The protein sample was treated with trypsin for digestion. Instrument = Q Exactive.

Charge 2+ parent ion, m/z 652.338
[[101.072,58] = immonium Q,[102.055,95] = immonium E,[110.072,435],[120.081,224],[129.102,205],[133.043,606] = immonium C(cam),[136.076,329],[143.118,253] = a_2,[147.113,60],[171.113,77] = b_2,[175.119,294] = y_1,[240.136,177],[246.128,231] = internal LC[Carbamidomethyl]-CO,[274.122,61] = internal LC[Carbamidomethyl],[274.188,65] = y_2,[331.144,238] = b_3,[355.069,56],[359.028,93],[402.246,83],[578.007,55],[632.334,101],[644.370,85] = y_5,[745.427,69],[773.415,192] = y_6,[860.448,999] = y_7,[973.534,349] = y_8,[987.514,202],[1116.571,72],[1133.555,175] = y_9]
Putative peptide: GLC[Carbamidomethyl]LSEEQIVR - almost certain, 99%
PTMs: carbamidomethylation on C3
Chemical formula: C54H94N16O19S
Calculated monoisotopic mass: 1302.6602 Da
Share of listed intensity explained: 64%
Bond coverage: 7 of 10
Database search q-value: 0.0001
Precursor neutral mass: 1302.661 Da
Order not fixed by the main ion series: G1-L2, E7-I9